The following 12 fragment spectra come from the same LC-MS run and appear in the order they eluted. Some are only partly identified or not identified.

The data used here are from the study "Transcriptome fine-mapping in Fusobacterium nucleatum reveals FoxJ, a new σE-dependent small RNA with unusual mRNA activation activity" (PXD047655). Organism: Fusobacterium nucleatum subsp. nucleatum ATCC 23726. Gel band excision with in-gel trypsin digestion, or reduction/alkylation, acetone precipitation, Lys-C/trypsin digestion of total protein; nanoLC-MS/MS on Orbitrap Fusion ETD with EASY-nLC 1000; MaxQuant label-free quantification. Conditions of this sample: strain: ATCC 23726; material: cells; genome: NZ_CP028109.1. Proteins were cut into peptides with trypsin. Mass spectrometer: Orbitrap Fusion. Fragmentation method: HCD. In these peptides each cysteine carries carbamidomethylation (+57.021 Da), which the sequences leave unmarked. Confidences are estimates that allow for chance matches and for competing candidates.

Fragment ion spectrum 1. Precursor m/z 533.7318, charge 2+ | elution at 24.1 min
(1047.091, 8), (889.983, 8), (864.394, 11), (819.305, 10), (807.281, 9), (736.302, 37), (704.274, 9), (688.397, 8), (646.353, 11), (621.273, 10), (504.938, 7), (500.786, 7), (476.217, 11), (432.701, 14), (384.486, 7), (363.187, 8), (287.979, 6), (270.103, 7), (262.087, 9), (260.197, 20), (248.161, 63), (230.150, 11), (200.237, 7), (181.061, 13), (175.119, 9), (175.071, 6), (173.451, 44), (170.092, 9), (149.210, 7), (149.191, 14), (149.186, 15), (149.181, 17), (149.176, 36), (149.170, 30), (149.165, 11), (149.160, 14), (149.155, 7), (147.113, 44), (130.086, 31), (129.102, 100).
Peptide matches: {"DSKDEEDTK": "99%"}
Marked peaks:
147.113 → y1
248.161 → y2
363.187 → y3
621.273 → y5
736.302 → y6
864.394 → y7
432.701 → y7^2
476.217 → y8^2
704.274 → b6
819.305 → b7
129.102 → y1-H2O
130.086 → y1-NH3
230.150 → y2-H2O
175.071 → a2

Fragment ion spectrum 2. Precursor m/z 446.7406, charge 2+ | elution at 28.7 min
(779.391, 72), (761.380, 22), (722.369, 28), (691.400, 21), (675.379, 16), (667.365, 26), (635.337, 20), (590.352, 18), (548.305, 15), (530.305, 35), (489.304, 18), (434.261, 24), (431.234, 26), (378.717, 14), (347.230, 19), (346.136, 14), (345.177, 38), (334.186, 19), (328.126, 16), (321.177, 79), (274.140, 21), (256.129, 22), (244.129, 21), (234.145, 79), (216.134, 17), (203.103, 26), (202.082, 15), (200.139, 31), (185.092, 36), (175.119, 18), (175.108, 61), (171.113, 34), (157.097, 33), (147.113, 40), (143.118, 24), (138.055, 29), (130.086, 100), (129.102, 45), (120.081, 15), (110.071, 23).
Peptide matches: {"LGSSNISSK": "75%"}
Marked peaks:
147.113 → y1
234.145 → y2
321.177 → y3
434.261 → y4
548.305 → y5
635.337 → y6
722.369 → y7
779.391 → y8
171.113 → b2
345.177 → b4
129.102 → y1-H2O
130.086 → y1-NH3
216.134 → y2-H2O
761.380 → y8-H2O
143.118 → a2
202.082 → internal-SN
346.136 → internal-GSSN

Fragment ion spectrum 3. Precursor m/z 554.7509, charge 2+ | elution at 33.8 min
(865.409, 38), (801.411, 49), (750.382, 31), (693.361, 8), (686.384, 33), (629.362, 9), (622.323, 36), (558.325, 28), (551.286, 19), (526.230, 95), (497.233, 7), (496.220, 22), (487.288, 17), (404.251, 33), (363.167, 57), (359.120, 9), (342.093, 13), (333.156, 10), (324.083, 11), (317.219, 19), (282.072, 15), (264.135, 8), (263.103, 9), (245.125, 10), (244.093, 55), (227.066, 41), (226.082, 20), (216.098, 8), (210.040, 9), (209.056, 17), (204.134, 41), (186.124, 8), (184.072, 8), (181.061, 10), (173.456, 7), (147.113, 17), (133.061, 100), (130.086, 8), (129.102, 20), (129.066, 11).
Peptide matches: {"DQN(deam)GAAM(ox)SLGK": "99%"}
Marked peaks:
147.113 → y1
204.134 → y2
317.219 → y3
404.251 → y4
551.286 → y5
622.323 → y6
693.361 → y7
750.382 → y8
865.409 → y9
497.233 → y10^2
244.093 → b2
359.120 → b3
129.102 → y1-H2O
130.086 → y1-NH3
186.124 → y2-H2O
487.288 → y5-CH4SO
558.325 → y6-CH4SO
629.362 → y7-CH4SO
686.384 → y8-CH4SO
801.411 → y9-CH4SO
226.082 → b2-H2O
227.066 → b2-NH3
342.093 → b3-NH3
216.098 → a2
129.066 → internal-GA

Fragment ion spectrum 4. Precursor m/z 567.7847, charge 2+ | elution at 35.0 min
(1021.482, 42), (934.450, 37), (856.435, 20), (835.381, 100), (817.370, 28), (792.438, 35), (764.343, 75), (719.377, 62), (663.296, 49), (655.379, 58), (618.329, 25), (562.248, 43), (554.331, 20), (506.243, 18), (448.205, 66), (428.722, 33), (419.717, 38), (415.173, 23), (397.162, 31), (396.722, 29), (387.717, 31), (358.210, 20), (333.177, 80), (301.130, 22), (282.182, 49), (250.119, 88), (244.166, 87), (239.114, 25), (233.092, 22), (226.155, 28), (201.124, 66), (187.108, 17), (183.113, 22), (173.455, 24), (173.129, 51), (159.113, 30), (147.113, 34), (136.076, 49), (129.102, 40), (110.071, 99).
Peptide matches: {"ISVATTNN(deam)GEK": "98%"}
Marked peaks:
147.113 → y1
333.177 → y3
448.205 → y4
562.248 → y5
663.296 → y6
764.343 → y7
835.381 → y8
934.450 → y9
1021.482 → y10
201.124 → b2
129.102 → y1-H2O
817.370 → y8-H2O
183.113 → b2-H2O
282.182 → b3-H2O
173.129 → a2
159.113 → internal-SV-CO
187.108 → internal-SV

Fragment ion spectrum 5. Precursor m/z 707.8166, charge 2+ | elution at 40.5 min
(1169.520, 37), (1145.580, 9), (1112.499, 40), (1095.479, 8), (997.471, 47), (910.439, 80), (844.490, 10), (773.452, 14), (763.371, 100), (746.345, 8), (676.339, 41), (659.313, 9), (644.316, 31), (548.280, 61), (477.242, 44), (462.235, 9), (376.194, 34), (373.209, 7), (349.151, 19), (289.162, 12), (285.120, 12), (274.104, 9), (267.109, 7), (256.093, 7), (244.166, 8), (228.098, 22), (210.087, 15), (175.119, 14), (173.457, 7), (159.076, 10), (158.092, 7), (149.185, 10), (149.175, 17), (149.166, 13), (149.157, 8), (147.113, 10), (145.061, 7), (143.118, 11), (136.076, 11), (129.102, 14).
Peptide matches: {"GSTGN(deam)SFSQATSGGR": "99%"}
Marked peaks:
175.119 → y1
289.162 → y3
376.194 → y4
477.242 → y5
548.280 → y6
676.339 → y7
763.371 → y8
910.439 → y9
997.471 → y10
1112.499 → y11
1169.520 → y12
145.061 → b2
158.092 → y1-NH3
659.313 → y7-NH3
746.345 → y8-NH3
1095.479 → y11-NH3
228.098 → b3-H2O
285.120 → b4-H2O
159.076 → internal-TG
256.093 → internal-TGN(deam)-H2O
274.104 → internal-TGN(deam)

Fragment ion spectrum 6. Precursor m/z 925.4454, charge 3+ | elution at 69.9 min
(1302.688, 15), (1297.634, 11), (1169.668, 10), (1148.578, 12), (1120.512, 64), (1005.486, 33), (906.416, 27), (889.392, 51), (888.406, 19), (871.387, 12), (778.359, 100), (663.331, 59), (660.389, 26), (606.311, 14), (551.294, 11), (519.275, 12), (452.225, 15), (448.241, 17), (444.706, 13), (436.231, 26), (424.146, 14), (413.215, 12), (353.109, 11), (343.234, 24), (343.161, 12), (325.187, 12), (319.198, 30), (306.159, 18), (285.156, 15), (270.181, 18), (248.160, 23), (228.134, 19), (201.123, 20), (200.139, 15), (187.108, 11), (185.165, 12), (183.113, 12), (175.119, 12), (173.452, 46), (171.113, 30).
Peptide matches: {"GIVTANDGQGTNLGAGNIDVQN(deam)GSAEATK at M+1": "90%"}
Marked peaks:
248.160 → y2
319.198 → y3
448.241 → y4
519.275 → y5
606.311 → y6
663.331 → y7
778.359 → y8
906.416 → y9
1005.486 → y10
1120.512 → y11
171.113 → b2
270.181 → b3
888.406 → y9-H2O
889.392 → y9-NH3
444.706 → y9-H2O^2
183.113 → internal-VT-H2O
200.139 → internal-NL-CO
201.123 → internal-VT
228.134 → internal-NL
285.156 → internal-NLG
343.161 → internal-NID

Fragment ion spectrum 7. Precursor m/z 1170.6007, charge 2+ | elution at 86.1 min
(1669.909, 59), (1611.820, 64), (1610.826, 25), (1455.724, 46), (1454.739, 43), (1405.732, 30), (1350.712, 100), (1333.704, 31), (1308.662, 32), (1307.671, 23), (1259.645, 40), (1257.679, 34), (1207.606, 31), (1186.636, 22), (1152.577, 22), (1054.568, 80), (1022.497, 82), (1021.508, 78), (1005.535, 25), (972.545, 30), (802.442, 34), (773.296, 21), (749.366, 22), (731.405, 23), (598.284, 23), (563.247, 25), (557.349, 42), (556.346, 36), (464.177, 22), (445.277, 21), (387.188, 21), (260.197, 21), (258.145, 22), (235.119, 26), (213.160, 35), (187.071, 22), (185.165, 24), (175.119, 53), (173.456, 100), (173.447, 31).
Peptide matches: {"LSGEQTIGVFTGKPLSYGGSQ(deam)GR": "60%", "LSGEQTIGVFTGKPLSYGGSQGR at M+1": "15%"}
Marked peaks, taking the likeliest candidate:
175.119 → y1
1022.497 → y10
1207.606 → y12
1308.662 → y13
1455.724 → y14
1611.820 → y16
258.145 → b3
387.188 → b4
598.284 → b6-H2O

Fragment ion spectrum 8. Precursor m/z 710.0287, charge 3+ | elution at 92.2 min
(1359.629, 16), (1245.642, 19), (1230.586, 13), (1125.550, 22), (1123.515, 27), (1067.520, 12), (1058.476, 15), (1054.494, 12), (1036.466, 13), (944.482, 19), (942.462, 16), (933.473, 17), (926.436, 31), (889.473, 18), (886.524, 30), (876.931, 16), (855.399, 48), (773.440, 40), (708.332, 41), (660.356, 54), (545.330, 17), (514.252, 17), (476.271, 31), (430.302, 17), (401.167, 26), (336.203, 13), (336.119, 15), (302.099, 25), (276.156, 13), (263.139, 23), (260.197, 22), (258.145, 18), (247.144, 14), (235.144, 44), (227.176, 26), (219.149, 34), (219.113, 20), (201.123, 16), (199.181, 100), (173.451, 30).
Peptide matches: no peptide assigned

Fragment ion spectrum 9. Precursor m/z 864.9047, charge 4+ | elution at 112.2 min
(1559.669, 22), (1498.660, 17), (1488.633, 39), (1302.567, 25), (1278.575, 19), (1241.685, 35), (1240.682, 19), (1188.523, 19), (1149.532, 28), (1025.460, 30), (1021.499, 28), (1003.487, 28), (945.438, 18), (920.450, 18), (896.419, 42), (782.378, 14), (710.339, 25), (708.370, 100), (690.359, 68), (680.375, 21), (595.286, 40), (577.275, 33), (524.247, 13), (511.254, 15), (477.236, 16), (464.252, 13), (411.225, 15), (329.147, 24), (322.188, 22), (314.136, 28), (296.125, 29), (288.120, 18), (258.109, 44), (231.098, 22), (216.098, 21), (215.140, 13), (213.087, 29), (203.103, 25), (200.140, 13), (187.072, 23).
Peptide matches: {"ALHGDTIPDTLTNLAEAVAGENYEWTDM(ox)YTK at M+1": "50%"}
Marked peaks:
411.225 → y3
322.188 → b3
595.286 → b6
708.370 → b7
920.450 → b9
1021.499 → b10
511.254 → b10^2
710.339 → y6-CH4SO
896.419 → y7-CH4SO
1025.460 → y8-CH4SO
1188.523 → y9-CH4SO
1302.567 → y10-CH4SO
1488.633 → y12-CH4SO
1559.669 → y13-CH4SO
577.275 → b6-H2O
690.359 → b7-H2O
1003.487 → b10-H2O
680.375 → a7
258.109 → internal-AGE
296.125 → internal-PDT-H2O
314.136 → internal-PDT

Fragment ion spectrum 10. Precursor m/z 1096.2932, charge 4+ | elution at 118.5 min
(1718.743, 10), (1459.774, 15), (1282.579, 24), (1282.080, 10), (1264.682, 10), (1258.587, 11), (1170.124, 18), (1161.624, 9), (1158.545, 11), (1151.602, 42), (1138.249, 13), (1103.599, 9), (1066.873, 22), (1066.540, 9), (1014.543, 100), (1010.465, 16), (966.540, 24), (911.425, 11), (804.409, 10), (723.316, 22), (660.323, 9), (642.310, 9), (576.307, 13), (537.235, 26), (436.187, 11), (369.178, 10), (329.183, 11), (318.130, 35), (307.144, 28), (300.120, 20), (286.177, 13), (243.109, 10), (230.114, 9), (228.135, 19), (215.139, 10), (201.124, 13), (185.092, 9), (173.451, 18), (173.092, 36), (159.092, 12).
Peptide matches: unidentified

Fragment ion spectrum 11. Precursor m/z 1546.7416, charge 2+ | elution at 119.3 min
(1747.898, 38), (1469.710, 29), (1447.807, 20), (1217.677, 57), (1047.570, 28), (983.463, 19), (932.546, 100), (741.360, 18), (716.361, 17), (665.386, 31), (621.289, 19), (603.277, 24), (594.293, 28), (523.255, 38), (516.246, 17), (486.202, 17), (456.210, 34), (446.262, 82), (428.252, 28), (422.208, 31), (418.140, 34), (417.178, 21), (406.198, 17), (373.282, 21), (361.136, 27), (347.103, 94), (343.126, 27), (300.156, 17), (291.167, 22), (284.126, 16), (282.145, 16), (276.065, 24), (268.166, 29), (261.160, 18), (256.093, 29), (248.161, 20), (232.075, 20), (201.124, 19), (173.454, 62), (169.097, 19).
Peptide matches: {"DSGTLFLDLGANSDSKPEFLNQFATMGSK at M+2": "85%", "DSGTLFLDLGAN(deam)SDSKPEFLNQFATMGSK at M+1": "5%"}
Marked peaks, taking the likeliest candidate:
291.167 → y3
422.208 → y4
523.255 → y5
594.293 → y6
741.360 → y7
983.463 → y9
1469.710 → y13
361.136 → b4
621.289 → b6
343.126 → b4-H2O
456.210 → b5-H2O
603.277 → b6-H2O
716.361 → b7-H2O

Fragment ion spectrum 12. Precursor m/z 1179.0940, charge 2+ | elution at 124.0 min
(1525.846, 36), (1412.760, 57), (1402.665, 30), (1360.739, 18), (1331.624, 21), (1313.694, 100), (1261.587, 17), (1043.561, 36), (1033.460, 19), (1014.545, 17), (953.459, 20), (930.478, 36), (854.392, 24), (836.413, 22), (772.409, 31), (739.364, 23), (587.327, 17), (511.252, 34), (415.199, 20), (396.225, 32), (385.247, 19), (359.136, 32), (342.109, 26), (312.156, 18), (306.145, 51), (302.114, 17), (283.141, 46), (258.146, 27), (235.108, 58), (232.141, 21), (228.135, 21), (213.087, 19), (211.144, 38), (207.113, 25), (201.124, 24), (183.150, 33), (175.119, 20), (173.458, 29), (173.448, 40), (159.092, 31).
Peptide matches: unidentified